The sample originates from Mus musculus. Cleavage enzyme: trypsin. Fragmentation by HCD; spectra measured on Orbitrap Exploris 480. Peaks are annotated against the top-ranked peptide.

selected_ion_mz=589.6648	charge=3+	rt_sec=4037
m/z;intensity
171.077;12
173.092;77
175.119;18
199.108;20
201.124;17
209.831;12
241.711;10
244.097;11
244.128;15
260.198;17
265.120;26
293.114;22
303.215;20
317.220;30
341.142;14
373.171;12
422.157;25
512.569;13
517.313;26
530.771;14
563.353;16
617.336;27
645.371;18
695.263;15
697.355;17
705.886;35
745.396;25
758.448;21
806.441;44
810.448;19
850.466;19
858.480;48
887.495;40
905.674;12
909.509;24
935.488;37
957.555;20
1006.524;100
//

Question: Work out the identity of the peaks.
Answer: 175.119 y1; 201.124 a2; 303.215 y2; 617.336 y5; 697.355 b6; 705.886 y12++; 745.396 y6; 810.448 b7; 858.480 y7; 909.509 b8; 957.555 y8

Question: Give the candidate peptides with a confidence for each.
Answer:
* DLKPENIVLQQGEKR (prob. 99%)

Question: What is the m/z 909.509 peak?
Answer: m/z 909.509 = b8; the first 8 residues (DLKPENIV), charge 1+.

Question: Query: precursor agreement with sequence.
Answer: Computed m/z 589.6635, giving +2.2 ppm error.

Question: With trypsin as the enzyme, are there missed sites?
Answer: Number missed: 1, directly after K14.

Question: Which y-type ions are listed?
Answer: y1, y2, y5, y6, y7, y8 and y12.